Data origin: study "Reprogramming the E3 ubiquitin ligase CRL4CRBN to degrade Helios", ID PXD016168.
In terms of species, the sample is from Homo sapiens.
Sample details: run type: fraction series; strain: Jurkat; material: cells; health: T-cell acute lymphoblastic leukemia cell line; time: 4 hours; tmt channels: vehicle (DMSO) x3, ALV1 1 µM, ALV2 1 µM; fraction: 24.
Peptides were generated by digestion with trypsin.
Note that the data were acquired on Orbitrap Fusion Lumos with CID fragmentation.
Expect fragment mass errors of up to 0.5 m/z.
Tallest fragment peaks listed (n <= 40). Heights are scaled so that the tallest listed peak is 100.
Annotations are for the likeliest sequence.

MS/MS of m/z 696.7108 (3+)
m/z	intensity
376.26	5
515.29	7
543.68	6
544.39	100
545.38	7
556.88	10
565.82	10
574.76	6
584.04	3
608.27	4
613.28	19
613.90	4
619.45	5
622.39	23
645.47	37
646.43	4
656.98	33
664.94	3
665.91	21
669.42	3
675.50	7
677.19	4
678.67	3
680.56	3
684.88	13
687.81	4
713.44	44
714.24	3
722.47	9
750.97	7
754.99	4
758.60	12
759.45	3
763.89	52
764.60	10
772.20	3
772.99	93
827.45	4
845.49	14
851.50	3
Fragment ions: 376.26 -> y_1 | 515.29 -> b_7 2+ | 544.39 -> y_3 | 545.38 -> y_3 isotope | 556.88 -> b_8-H2O 2+ | 565.82 -> b_8 2+ | 613.28 -> b_9-H2O 2+ | 622.39 -> b_9 2+ | 645.47 -> y_4 | 646.43 -> y_4 isotope | 656.98 -> b_10-H2O 2+ | 665.91 -> b_10 2+ | 713.44 -> b_11-H2O 2+ | 722.47 -> b_11 2+ | 758.60 -> y_5 | 759.45 -> y_5 isotope | 763.89 -> b_12-H2O 2+ | 772.99 -> b_12 2+ | 845.49 -> y_6
Call: [TMT6plex]-SC[Carbamidomethyl]AHSEQTLSLTPAK[TMT6plex] (confidence 99%)
Calculated mass: 2087.1087 Da; Backbone bonds with an ion: 7 of 14; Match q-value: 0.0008; Species: Homo sapiens; Order taken from the database: S1-Q7, P13-A14